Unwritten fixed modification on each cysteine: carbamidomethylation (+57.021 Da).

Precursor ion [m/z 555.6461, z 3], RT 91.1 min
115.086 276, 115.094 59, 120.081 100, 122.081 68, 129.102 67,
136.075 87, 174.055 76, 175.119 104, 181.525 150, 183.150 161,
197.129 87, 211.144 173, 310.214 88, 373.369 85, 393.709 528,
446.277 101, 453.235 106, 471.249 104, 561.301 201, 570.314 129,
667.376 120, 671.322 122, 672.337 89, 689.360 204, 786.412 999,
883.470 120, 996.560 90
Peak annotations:
y1	175.119
y4	446.277
y5	561.301
y6	689.360
y7	786.412
y7²⁺	393.709
b4	471.249
b5	570.314
b6	667.376
y6-NH3	672.337
b4-H2O	453.235
int PI-CO	183.150
int VP	197.129
int PI	211.144
int LVP	310.214
Peptide matches:
* ELDLVPIVPQDSIAR, 99%
PTMs: none; Molecular formula: C74H125N19O24; Calculated monoisotopic mass: 1663.9145 Da; Mass error: +1.2 ppm; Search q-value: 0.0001; Organism: Pisum sativum; Measured neutral mass: 1663.916 Da; Residues whose order the peaks leave open: E1-L4, I7-V8, S12-A14

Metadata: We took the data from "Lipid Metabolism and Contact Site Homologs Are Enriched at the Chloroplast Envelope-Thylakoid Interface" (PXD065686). Species sampled: Lathyrus oleraceus. Sample conditions: material: chloroplast membrane fraction; extract: sucrose gradient membrane fraction, in-gel tryptic digest. The proteins had been digested by trypsin. For these measurements the instrument was Orbitrap Eclipse.